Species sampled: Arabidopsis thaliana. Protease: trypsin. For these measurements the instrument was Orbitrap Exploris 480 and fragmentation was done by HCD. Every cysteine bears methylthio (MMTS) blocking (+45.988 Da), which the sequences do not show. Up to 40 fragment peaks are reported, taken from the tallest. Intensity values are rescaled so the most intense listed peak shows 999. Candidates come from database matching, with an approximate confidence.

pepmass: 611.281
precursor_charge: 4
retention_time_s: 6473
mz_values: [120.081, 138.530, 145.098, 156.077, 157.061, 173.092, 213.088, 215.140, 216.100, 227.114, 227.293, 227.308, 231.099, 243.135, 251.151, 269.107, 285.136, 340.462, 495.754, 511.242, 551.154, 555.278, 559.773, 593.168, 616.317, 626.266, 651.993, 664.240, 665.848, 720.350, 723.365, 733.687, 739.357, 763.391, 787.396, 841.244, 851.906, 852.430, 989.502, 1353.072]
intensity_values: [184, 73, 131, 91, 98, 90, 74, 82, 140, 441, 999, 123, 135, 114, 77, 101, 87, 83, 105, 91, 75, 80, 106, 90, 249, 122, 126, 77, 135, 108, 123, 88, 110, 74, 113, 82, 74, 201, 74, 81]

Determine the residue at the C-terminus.
A = alanine.

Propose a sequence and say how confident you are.
NEDMHIEGADVIEHIIDHFHA
Match confidence: secure, 99%

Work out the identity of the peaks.
y2 (227.11), y4 (511.24), y5 (626.27), y6 (739.36), y7 (852.43), y8 (989.50), y9^2+ (559.77), y10^2+ (616.32), y11^2+ (665.85), y12^2+ (723.37), y14^2+ (787.40), y15^2+ (851.91), y19^3+ (733.69), a2 (216.10), int IE-CO (215.14), int IE (243.14), int HI (251.15), int MH (269.11), int HF (285.14), imm F (120.08)

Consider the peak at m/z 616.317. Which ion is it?
The m/z 616.317 peak is y10^2+, meaning the last 10 residues (IEHIIDHFHA), charge 2+.

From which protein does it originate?
DUF676 domain-containing protein (Q9LU56), residues 340 to 360; it is shared, with other genes numbering 3.